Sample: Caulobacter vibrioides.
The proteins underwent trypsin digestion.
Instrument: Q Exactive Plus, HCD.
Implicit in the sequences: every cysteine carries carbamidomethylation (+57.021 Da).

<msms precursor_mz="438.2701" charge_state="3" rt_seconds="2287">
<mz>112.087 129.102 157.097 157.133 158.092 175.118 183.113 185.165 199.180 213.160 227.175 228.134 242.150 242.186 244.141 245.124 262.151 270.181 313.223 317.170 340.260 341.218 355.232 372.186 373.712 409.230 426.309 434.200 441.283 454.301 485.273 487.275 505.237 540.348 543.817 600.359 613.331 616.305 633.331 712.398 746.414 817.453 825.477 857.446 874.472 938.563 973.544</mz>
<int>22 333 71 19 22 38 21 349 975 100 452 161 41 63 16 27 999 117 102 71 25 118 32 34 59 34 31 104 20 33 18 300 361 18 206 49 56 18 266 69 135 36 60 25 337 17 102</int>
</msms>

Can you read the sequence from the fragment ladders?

Precursor m/z 438.2701, charge 3+, neutral mass 1311.788 Da.

y series | from C-terminus | start H2O + H+ (19.018):
y1 175.118: +156.100 = R
y2 262.151: +87.033 = S
y4 434.200: +172.049 = maybe D + G; order not shown
y5 505.237: +71.037 = A
y6 633.331: +128.094 = K
y7 746.414: +113.083 = L/I
y8 817.453: +71.039 = A
y9 874.472: +57.019 = G
y10 973.544: +99.072 = V
Beyond the last y ion, up to the whole peptide (MH+): 339.25 = unidentified residues

Stepping through the b ions from the N-terminus, beginning from a proton (1.007):
b2 227.175: +226.168 = possibly L/I + L/I
b3 340.260: +113.085 = L/I

That gives [226.168]LVGALKA[172.049]SR; these steps do not settle the rest. Each L may be isoleucine.

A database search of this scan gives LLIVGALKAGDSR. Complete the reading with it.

LL weighs 226.168, for the gap of 226.168.
GD weighs 172.048, for the gap of 172.049.
Its calculated mass is 1311.787 Da, and the precursor gives 1311.788.

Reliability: confident
Annotated peaks:
175.118 y(1) +R
262.151 y(2) +S
434.200 y(4) +GD
505.237 y(5) +A
633.331 y(6) +K
317.170 y(6)++
746.414 y(7) +L
373.712 y(7)++
817.453 y(8) +A
409.230 y(8)++
874.472 y(9) +G
973.544 y(10) +V
487.275 y(10)++
543.817 y(11)++ +I
600.359 y(12)++ +L
227.175 b(2) +LL
340.260 b(3) +I
158.092 y(1)-NH3
244.141 y(2)-H2O
245.124 y(2)-NH3
616.305 y(6)-NH3
857.446 y(9)-NH3
199.180 a(2)
129.102 VG-CO internal
157.097 VG internal
185.165 IV-CO internal
213.160 IV internal
228.134 VGA internal
242.150 GAL internal
242.186 LK internal
270.181 IVG internal
313.223 ALK internal
341.218 IVGA internal
372.186 KAGD internal
112.087 immonium R-NH3